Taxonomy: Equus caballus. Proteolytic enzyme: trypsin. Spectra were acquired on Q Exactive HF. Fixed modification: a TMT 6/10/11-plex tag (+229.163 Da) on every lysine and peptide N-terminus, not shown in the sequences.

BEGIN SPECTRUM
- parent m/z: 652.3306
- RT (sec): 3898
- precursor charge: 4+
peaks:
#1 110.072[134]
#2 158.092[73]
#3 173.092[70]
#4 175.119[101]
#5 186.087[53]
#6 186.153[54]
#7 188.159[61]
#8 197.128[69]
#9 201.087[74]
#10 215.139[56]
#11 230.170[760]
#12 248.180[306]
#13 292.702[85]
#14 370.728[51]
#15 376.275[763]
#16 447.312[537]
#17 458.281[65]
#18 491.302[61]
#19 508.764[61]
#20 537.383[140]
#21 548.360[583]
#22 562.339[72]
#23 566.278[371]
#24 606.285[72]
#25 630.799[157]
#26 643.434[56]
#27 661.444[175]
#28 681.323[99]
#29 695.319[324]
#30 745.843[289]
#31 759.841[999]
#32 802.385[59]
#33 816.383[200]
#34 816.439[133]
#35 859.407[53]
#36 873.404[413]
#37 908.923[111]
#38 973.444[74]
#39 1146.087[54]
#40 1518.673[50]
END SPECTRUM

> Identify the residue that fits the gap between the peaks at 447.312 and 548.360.
The gap equals 101.048 and corresponds to threonine (T), which has a residue mass of 101.048.

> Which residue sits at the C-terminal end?
The residue is lysine (K).

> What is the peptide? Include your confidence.
1) EATERAEDEEEINAELTAK: 99%

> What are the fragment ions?
m/z 158.092: int. NA-28
m/z 173.092: int. AT
m/z 186.087: int. NA
m/z 197.128: int. LT-18
m/z 201.087: int. AE
m/z 215.139: int. LT
m/z 230.170: whole tag
m/z 376.275: y1
m/z 447.312: y2
m/z 508.764: b7^2
m/z 548.360: y3
m/z 566.278: b8^2
m/z 630.799: b9^2
m/z 643.434: y4-18
m/z 661.444: y4
m/z 695.319: b10^2
m/z 759.841: b11^2
m/z 816.383: b12^2
m/z 816.439: b5
m/z 873.404: b13^2
m/z 908.923: b14^2
m/z 973.444: b15^2
m/z 1518.673: b11

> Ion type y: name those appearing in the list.
y1, y2, y3 and y4.

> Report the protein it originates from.
Myosin-1 (MYH1, Q8MJV0), residues 924 to 942.